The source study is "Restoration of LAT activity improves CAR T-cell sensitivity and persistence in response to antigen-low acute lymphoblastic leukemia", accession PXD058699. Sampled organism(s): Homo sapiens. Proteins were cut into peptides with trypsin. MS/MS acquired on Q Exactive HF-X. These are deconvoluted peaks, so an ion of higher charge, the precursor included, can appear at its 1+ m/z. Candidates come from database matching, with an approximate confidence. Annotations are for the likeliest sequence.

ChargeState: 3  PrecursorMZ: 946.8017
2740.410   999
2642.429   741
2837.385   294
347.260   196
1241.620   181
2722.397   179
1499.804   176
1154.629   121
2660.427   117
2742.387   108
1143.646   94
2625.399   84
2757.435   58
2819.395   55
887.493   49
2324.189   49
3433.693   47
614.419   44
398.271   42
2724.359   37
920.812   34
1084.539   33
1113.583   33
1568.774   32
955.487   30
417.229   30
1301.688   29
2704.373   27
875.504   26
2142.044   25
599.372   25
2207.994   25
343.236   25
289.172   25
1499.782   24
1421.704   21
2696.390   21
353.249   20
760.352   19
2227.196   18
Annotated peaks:
b11-H3PO4	1241.62
y13	1499.80
y10	1154.63
y20	2324.19
b4-H3PO4	417.23
y11	1301.69
b19-H3PO4	2142.04
y5	599.37
b3-H3PO4	289.17
b13-H2O^2	760.35
Ranked matches:
* R[+6.0201]GS[+79.9663]QPSTPR[+6.0201]LS[+79.9663]PTFPESIEHPLAR[+6.0201] (0.65)
* R[+6.0201]GS[+79.9663]QPST[+79.9663]PR[+6.0201]LSPTFPESIEHPLAR[+6.0201] (0.10)
* R[+6.0201]GSQPST[+79.9663]PR[+6.0201]LS[+79.9663]PTFPESIEHPLAR[+6.0201] (0.05)
* other (0.20)
Too few site-determining ions to place the modification firmly.